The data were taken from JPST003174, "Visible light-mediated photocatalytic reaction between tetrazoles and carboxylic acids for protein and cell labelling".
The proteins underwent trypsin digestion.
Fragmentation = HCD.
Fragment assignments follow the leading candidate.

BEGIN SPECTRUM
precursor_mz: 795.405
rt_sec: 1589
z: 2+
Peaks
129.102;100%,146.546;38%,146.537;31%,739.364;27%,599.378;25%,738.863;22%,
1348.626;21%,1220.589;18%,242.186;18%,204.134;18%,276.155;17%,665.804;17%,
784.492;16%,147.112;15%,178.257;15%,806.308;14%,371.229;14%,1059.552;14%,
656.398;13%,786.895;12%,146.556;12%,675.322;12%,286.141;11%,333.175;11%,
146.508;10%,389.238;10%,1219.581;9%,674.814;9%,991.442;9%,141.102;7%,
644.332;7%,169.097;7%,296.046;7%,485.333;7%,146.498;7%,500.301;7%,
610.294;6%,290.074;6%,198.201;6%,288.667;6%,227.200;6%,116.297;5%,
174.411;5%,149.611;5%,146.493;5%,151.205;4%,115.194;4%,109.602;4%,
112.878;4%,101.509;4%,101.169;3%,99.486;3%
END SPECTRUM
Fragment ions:
| m/z | ion |
|---|---|
| 147.11 | y1+ +K |
| 276.16 | y2+ +E |
| 389.24 | y3+ +L |
| 599.38 | y5+ +PL |
| 784.49 | y6+ +K[+57.0215] |
| 1059.55 | y8+ +C[+57.0215]D |
| 1219.58 | y9+ +C[+57.0215] |
| 610.29 | y9++ |
| 1348.63 | y10+ +E |
| 674.81 | y10++ |
| 738.86 | y11++ +K |
| 242.19 | b2+ +LK |
| 371.23 | b3+ +E |
| 991.44 | b7+ |
| 129.10 | y1-H2O+ |
| 665.80 | y10-H2O++ |
| 786.90 | p-NH3++ |
| 739.36 | y11++ 13C |
What it could be:
#1 LKEC[+57.0215]C[+57.0215]DK[+57.0215]PLLEK: 45%
#2 LKEC[+57.0215]C[+57.0215]DK[+57.0215]PILEK: 45%
Precursor neutral mass: 1588.795 Da